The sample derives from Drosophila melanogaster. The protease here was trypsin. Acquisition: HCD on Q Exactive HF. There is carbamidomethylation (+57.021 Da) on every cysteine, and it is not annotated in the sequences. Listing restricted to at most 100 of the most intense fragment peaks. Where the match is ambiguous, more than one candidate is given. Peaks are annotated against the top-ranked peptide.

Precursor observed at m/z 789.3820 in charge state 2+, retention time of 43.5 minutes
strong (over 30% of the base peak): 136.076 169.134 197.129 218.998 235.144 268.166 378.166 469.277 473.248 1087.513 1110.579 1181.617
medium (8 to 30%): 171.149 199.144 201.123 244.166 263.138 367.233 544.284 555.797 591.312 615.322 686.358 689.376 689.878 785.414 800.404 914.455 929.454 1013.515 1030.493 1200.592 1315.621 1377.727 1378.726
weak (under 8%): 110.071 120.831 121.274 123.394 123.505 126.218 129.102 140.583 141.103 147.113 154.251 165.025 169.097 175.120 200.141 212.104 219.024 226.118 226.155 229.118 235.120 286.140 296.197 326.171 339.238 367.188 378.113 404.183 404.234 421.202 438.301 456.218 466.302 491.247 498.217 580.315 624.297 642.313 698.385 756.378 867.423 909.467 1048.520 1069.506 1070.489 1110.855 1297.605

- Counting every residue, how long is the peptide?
  The peptide is 15 residues long.

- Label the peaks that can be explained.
  1087.513  y11
235.144  a2
378.166  b3
473.248  y4
136.076  immonium Y
615.322  y6
544.284  y5
1315.621  y13
800.404  y8
1030.493  y10
263.138  b2
929.454  y9
1200.592  y12
686.358  y7
456.218  y4-NH3
1070.489  y11-NH3
1069.506  y11-H2O
175.120  y1
286.140  internal DLG
1297.605  y13-H2O
491.247  b4

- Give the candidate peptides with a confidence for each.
  YVDLGTENAAAPNSR (almost certain)

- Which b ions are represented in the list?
  b2, b3 and b4.

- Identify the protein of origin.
  LP09696p (Tango9, Q9VGF5), residues 362 to 376.

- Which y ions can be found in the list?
  y1, y4, y5, y6, y7, y8, y9, y10, y11, y12 and y13.